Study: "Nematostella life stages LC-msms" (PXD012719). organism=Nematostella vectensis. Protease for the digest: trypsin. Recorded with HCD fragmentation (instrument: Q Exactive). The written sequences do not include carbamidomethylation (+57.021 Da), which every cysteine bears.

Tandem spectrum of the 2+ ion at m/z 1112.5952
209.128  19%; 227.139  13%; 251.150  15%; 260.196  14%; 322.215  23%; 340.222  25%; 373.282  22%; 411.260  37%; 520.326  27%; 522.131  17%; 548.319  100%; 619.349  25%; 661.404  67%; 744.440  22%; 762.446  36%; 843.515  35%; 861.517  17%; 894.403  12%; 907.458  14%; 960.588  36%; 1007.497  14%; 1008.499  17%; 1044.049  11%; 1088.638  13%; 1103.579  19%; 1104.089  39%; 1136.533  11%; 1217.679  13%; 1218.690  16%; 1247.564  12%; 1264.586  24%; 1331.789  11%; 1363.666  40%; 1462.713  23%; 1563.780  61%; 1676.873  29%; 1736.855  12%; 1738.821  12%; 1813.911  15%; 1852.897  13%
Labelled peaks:
209.128: b2-H2O
227.139: b2
251.150: HL internal
260.196: y2
322.215: b3-H2O
340.222: b3
373.282: y3
411.260: b4
520.326: a5
522.131: CDMD internal
548.319: b5
619.349: y5
661.404: b6
744.440: b7-H2O
762.446: b7
843.515: b8-H2O
861.517: b8
894.403: y7
907.458: y15++
960.588: b9
1007.497: y8
1008.499: y8 13C
1088.638: b10
1103.579: precursor-H2O++
1104.089: precursor-NH3++
1136.533: y9
1217.679: b11
1218.690: b11 13C
1247.564: y10-NH3
1264.586: y10
1363.666: y11
1462.713: y12
1563.780: y13
1676.873: y14
1736.855: b15
1813.911: y15
ID: [Delta:H(2)C(2)]-VTLAHLTVVQELCDMDLLK
Confidence in the match: highly likely
Alternatives: none close
Calculated mass: 2223.1643 Da
Protein match: Vitellogenin (NEMVEDRAFT_v1g205229, A7S177)
Position in protein: 487-505
Taxon: Nematostella vectensis
Measured neutral mass: 2223.176 Da
Order not fixed by the main ion series: V1-T2, C13-D14, L18-K19